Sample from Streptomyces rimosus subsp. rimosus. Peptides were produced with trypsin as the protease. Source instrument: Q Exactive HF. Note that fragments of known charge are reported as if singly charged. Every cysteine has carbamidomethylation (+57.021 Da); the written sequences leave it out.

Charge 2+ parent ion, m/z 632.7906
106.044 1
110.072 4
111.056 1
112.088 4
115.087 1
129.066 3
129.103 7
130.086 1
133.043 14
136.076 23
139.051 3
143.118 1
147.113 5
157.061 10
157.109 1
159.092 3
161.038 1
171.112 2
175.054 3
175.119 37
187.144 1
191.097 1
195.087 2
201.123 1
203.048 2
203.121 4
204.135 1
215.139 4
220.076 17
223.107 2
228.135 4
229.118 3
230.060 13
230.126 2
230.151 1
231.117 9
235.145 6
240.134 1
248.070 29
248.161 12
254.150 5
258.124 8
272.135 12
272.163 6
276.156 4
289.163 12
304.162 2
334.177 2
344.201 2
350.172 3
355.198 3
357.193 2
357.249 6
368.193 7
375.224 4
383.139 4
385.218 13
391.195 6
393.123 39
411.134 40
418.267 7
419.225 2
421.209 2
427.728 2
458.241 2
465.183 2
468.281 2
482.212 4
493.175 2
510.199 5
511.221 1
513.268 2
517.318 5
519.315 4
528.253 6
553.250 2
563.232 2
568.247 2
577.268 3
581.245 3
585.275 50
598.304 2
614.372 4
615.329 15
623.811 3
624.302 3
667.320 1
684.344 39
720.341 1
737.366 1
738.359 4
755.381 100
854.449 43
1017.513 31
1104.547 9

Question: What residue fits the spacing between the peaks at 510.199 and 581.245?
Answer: That is a gap of 71.046, so it matches alanine (A) (residue mass 71.037).

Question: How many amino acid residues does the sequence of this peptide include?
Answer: It has 11 residues.

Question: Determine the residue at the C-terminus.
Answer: Residue: arginine (R).

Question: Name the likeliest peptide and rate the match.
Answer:
#1 CSYVAVGHSER	high

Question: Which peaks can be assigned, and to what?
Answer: 175.119 (y(1)); 304.162 (y(2)); 391.195 (y(3)); 528.253 (y(4)); 585.275 (y(5)); 684.344 (y(6)); 755.381 (y(7)); 854.449 (y(8)); 427.728 (y(8)++); 1017.513 (y(9)); 1104.547 (y(10)); 248.070 (b(2)); 411.134 (b(3)); 510.199 (b(4)); 581.245 (b(5)); 157.109 (y(1)-H2O); 511.221 (y(4)-NH3); 568.247 (y(5)-NH3); 667.320 (y(6)-NH3); 737.366 (y(7)-H2O); 738.359 (y(7)-NH3); 230.060 (b(2)-H2O); 393.123 (b(3)-H2O); 563.232 (b(5)-H2O); 133.043 (a(1)); 220.076 (a(2)); 383.139 (a(3)); 143.118 (internal-VA-CO); 171.112 (internal-VA); 195.087 (internal-GH); 228.135 (internal-AVG); 334.177 (internal-YVA); 350.172 (internal-SYV); 421.209 (internal-SYVA); 110.072 (H immonium); 112.088 (R-NH3 immonium); 136.076 (Y immonium)

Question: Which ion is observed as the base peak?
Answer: The annotation at m/z 755.381 is y(7), which stands for the last 7 residues (AVGHSER), charge 1+.

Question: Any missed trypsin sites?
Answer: No.